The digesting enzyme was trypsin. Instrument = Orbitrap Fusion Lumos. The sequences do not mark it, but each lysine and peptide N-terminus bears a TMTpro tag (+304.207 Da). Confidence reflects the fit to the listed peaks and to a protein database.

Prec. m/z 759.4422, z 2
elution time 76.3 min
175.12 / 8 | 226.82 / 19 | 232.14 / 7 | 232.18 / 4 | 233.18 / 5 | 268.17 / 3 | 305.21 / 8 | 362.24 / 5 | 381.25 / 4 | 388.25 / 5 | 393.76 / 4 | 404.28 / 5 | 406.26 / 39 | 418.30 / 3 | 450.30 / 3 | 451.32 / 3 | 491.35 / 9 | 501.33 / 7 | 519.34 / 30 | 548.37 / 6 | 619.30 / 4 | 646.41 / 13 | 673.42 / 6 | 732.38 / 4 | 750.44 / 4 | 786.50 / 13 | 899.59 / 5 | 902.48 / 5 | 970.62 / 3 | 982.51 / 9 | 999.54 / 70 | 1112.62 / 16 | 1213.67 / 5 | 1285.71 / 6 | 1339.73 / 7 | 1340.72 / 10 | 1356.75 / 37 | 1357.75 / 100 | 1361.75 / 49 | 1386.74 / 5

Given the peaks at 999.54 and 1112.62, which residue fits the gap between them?
Peak-to-peak difference 113.08; matches leucine or isoleucine (L/I), residue mass 113.08.

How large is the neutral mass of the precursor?
1516.870 Da [(m/z − 1.00728) × 2].

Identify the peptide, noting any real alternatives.
TIPGLIANMQR
Match confidence: high

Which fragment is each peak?
175.12 is y(1) | 268.17 is IPG internal | 305.21 is intact tag | 381.25 is IPGL internal | 406.26 is b(1) | 491.35 is a(2) | 501.33 is b(2)-H2O | 519.34 is b(2) | 619.30 is y(5) | 673.42 is b(4) | 732.38 is y(6) | 750.44 is prec-H2O 2+ | 786.50 is b(5) | 899.59 is b(6) | 902.48 is y(8) | 970.62 is b(7) | 982.51 is y(9)-NH3 | 999.54 is y(9) | 1112.62 is y(10)

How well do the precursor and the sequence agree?
-1.4 ppm, based on a calculated m/z of 759.4433.

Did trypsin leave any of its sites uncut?
Zero missed sites.

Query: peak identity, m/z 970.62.
mz=970.62; ion=b(7); description=the first 7 residues (TIPGLIA), charge 1+

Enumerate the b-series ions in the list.
b1, b2, b4, b5, b6 and b7.